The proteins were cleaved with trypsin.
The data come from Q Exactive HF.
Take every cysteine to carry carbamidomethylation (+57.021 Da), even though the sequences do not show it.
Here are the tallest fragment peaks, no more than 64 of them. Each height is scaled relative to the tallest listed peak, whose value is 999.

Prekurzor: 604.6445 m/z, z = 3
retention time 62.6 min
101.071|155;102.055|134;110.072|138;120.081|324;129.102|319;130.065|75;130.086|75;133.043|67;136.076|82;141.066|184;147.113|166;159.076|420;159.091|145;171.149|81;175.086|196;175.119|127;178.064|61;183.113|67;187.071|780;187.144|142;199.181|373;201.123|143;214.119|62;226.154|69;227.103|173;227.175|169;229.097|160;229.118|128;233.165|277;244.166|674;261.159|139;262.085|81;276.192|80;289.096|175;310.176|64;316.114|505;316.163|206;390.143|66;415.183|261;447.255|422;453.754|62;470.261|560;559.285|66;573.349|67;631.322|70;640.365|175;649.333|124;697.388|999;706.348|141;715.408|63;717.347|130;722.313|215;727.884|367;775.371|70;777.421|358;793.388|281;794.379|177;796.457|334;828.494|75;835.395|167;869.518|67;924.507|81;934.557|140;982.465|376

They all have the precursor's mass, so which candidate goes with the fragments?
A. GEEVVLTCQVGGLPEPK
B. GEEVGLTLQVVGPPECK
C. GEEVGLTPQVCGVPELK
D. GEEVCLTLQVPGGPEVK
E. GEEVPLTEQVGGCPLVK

Option: A; peptide: GEEVVLTCQVGGLPEPK. b and y ions matched in the spectrum: 10 for A, 4 for B, 4 for C, 4 for D and 4 for E.

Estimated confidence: very strong
Annotation: 101.071 [imm Q], 102.055 [imm E], 129.102 [y1-H2O], 130.086 [y1-NH3], 133.043 [imm C(cam)], 147.113 [y1], 159.076 [a2], 187.071 [b2], 214.119 [internal VGG], 226.154 [y2-H2O], 244.166 [y2], 316.114 [b3], 390.143 [internal TCQ], 415.183 [b4], 453.754 [y9-H2O++], 470.261 [y4], 640.365 [y6], 697.388 [y7], 796.457 [y8], 924.507 [y9]